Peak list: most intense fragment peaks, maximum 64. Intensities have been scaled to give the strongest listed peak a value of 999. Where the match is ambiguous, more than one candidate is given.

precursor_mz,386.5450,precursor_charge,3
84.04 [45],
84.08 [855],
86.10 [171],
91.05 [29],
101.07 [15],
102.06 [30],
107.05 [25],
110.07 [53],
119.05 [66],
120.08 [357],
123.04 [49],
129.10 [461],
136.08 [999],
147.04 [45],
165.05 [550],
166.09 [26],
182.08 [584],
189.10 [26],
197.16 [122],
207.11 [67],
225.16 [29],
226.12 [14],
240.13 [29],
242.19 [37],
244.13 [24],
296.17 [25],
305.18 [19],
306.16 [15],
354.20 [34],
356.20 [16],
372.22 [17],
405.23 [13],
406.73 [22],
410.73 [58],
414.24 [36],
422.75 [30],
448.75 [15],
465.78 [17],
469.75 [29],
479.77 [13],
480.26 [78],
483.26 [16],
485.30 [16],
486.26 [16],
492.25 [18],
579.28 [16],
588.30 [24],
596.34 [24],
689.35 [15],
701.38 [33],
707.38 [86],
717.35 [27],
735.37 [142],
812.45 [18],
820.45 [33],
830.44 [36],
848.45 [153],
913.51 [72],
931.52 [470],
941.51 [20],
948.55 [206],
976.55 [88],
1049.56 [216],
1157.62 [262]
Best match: KIKDKESFY
P(correct): 90%
Modified residues: none
Precursor error: +0.3 ppm
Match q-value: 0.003
Protein: NBAS subunit of NRZ tethering complex (NBAS, A2RRP1)
Position in protein: 380-388
Annotation: 84.04 (E-H2O immonium); 84.08 (K-NH3 immonium); 86.10 (L/I immonium); 102.06 (E immonium); 120.08 (F immonium); 136.08 (Y immonium); 182.08 (y1); 225.16 (b2-NH3); 242.19 (b2); 372.22 (int KDK); 406.73 (b7-NH3^2); 479.77 (b8-H2O^2); 480.26 (b8-NH3^2); 485.30 (b4); 492.25 (int KESF); 812.45 (b7-NH3); 948.55 (a8); 976.55 (b8); 1157.62 (precursor)

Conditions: Species of origin: Homo sapiens. Measurement was carried out with no protease digestion. Note that the instrument was orbitrap.